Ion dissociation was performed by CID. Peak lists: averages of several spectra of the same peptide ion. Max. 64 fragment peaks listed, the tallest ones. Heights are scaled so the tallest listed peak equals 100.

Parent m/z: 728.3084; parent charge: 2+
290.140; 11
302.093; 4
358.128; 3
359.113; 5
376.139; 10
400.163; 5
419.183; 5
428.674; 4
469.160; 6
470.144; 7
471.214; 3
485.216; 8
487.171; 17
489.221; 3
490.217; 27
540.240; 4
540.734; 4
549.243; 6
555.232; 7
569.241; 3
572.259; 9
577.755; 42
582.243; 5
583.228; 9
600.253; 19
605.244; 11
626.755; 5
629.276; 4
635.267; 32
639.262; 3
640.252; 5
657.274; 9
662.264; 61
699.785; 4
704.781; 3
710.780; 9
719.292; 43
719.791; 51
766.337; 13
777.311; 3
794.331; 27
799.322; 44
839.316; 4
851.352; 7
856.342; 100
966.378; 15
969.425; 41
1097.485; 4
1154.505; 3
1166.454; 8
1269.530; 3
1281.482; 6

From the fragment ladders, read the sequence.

The precursor sits at m/z 728.3084 with charge 2+, so the neutral mass is 1454.602 Da.

y ladder, read from the C-terminal end, beginning with water plus a proton (19.018):
y2 290.140: +271.122 = a mass that would fit D + R
y3 419.183: +129.043 = E
y4 490.217: +71.034 = A
y5 605.244: +115.027 = D
y6 662.264: +57.020 = G
y7 799.322: +137.058 = H
y8 856.342: +57.020 = G
y9 969.425: +113.083 = L/I
y10 1097.485: +128.060 = Q
y11 1154.505: +57.020 = G
y12 1269.530: +115.025 = D
From the final y ion to the full peptide (MH+): 186.08 = a mass that would fit W, or A + D, or E + G

b ions: N-terminus first, starting mass one proton (1.007):
b? 302.093: +301.086 = residues left unassigned
b? 359.113: +57.020 = G
b? 487.171: +128.058 = Q
b? 600.253: +113.082 = L/I
b? 657.274: +57.021 = G
b? 794.331: +137.057 = H
b? 851.352: +57.021 = G
b? 966.378: +115.026 = D
b? 1166.454: +200.076 = a mass that would fit A + E, or C + P
b? 1281.482: +115.028 = D
Taking water and the last b ion from MH+ leaves 156.12 = R

Result: {186.08}DGQLGHGDAEDR, incomplete where a mass is shown. L stands for leucine or isoleucine, which have the same mass.

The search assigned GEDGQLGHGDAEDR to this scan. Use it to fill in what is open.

186.08 Da is GE, whose residues add up to 186.064.
Peptide mass: 1454.602 Da (calculated).

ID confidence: 99%
Marked peaks:
- 290.140: y2
- 419.183: y3
- 490.217: y4
- 605.244: y5
- 662.264: y6
- 799.322: y7
- 400.163: y7++
- 856.342: y8
- 428.674: y8++
- 969.425: y9
- 485.216: y9++
- 1097.485: y10
- 549.243: y10++
- 1154.505: y11
- 577.755: y11++
- 1269.530: y12
- 635.267: y12++
- 699.785: y13++
- 302.093: b3
- 359.113: b4
- 487.171: b5
- 600.253: b6
- 657.274: b7
- 794.331: b8
- 851.352: b9
- 966.378: b10
- 1166.454: b12
- 1281.482: b13
- 839.316: y8-NH3
- 540.240: y10-H2O++
- 540.734: y10-NH3++
- 569.241: y11-NH3++
- 626.755: y12-NH3++
- 469.160: b5-H2O
- 470.144: b5-NH3
- 582.243: b6-H2O
- 583.228: b6-NH3
- 639.262: b7-H2O
- 640.252: b7-NH3
- 777.311: b8-NH3
- 572.259: a6
- 629.276: a7
- 766.337: a8
- 719.292: precursor-H2O++
- 719.791: precursor-NH3++